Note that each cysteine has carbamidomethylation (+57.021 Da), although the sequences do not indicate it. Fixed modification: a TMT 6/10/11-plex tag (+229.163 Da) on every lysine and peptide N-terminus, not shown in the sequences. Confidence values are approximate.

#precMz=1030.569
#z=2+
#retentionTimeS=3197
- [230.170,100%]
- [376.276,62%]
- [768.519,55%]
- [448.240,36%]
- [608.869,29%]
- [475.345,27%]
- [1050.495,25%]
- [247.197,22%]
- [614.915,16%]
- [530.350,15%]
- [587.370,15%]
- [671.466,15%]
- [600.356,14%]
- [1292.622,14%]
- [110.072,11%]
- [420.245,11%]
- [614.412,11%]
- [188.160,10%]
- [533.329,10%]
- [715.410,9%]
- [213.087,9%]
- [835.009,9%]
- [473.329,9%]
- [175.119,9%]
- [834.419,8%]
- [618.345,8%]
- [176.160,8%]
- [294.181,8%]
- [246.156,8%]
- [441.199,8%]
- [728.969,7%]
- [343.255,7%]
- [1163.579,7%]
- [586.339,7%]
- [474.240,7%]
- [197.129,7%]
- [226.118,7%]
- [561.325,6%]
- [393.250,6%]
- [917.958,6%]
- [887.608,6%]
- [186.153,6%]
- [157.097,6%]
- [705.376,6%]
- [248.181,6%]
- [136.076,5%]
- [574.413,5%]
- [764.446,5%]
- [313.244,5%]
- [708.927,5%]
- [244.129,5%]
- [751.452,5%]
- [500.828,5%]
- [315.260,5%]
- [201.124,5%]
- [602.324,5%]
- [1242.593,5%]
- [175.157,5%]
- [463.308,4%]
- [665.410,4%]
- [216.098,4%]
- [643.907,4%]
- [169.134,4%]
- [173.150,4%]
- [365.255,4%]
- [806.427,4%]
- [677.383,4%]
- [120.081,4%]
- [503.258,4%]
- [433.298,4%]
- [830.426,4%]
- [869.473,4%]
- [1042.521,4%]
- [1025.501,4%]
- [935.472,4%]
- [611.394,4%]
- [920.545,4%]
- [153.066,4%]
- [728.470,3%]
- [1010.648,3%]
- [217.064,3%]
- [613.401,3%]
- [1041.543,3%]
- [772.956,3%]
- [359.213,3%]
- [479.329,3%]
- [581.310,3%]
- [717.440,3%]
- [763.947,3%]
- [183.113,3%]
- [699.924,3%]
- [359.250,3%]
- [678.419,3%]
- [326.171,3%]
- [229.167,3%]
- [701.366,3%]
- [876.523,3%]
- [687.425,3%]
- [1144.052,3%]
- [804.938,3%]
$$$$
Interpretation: W[+31.9898]IGSETDLEPPVVK
Est. probability: 0.90
Formula: C88[13C]8H152N18[15N]2O29; Monoisotopic mass: 2059.1243 Da; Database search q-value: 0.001; Species: Mus musculus; Precursor neutral mass: 2059.123 Da
Labelled peaks:
230.17 → whole tag
376.28 → y1
768.52 → y5
448.24 → b1
475.35 → y2
1050.50 → b7
671.47 → y4
1292.62 → b9
420.25 → a1
533.33 → a2
834.42 → b5
618.35 → b3
294.18 → internal-PPV
1163.58 → b8
561.33 → b2
393.25 → internal-PPVV
705.38 → b4
574.41 → y3
806.43 → a5
677.38 → a4
935.47 → b6
1010.65 → y7
359.25 → y1-NH3

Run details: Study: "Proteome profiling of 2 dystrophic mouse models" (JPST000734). In terms of species, the sample is from Mus musculus. The sample: strain: C57BL/6 background; material: tibialis anterior muscle; health: mixed: healthy and Duchenne muscular dystrophy models; time: 16 weeks of age; multiplexed genotypes: wild type, mdx, mdx52 (3 mice each); fraction: IEF fraction 29. Cleaved with trypsin. The measurements used Q Exactive as the mass spectrometer and HCD for fragmentation.